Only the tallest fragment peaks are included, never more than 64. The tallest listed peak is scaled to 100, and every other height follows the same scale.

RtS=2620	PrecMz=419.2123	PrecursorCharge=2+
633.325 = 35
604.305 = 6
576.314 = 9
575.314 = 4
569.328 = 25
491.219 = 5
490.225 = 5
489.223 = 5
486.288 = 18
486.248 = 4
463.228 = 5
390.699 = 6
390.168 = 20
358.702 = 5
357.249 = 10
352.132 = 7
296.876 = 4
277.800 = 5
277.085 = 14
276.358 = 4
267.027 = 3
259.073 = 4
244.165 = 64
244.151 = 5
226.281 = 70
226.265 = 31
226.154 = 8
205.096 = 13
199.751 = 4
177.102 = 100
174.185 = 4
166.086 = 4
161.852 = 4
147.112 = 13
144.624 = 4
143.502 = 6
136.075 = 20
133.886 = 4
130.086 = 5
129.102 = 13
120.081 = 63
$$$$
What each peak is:
  147.11 y1
  244.17 y2
  357.25 y3
  486.29 y4
  633.33 y5
  390.70 y6^2
  205.10 b2
  352.13 b3
  129.10 y1-H2O
  130.09 y1-NH3
  226.15 y2-H2O
  569.33 y5-CH4SO
  358.70 y6-CH4SO^2
  177.10 a2
  259.07 internal-M(ox)E-H2O
  277.09 internal-M(ox)E
  390.17 internal-M(ox)EL
  120.08 Imm-F
Matches: {"GFM(ox)ELPK": "firm, 99%"}
Calculated mass: 836.4102 Da
Mass error: -0.2 ppm
Explained intensity: 66%
Bonds covered: 6 of 6
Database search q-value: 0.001
Protein match: RNA helicase (CHLRE_07g329150v5, A0A2K3DJQ8)
Location: 616-622
Organism: Chlamydomonas reinhardtii
Neutral mass: 836.410 Da
Stretches of unproven order: none

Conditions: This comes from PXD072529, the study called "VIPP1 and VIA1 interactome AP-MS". Organisms in this study: Synechocystis sp. PCC 6803 and Chlamydomonas reinhardtii. Conditions of this sample: extract: co-immunoprecipitation eluate, in-gel trypsin digest. Proteolytic enzyme: trypsin. MS/MS fragmentation: HCD.